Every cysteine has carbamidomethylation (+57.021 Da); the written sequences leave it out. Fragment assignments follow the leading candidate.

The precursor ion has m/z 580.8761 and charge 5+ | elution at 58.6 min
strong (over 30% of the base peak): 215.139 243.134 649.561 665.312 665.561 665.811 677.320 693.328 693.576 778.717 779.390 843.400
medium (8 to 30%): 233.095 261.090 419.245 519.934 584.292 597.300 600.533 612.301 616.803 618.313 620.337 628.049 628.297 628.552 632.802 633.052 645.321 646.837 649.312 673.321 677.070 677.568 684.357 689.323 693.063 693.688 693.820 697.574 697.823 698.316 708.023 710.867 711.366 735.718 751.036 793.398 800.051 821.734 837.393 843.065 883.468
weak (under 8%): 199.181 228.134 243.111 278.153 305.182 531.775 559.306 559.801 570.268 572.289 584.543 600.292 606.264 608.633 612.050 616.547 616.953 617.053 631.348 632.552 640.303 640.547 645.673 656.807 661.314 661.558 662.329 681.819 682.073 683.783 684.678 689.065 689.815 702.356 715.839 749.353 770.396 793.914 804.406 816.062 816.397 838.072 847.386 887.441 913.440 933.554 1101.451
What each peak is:
215.14: a2
243.13: b2
419.25: y3
519.93: y12^3
531.78: y8^2
597.30: y9^2
608.63: y14^3
646.84: y10^2
662.33: y5
684.36: y16^3
702.36: y11-NH3^2
708.02: y17^3
710.87: y11^2
711.37: y11^2 isotope
751.04: y18^3
770.40: y12-H2O^2
779.39: y12^2
800.05: y19^3
843.07: y20^3
843.40: y20^3 isotope
Likeliest peptide: LEMEM(ox)EAARHEHQVMLMRQDLMR, favoured, 65%; LEM(ox)EMEAARHEHQVMLMRQDLMR, outside chance, 30%
Protein match: Non-POU domain-containing octamer-binding protein (NONO, Q15233)
Residues: 296-318

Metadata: The sample is from Homo sapiens. The sample: strain: U2OS; treatment: hydroxyurea; time: 2 h; extract: His10-SUMO-2 conjugate purification (denaturing). The protease used was trypsin. Fragment ions were generated by HCD.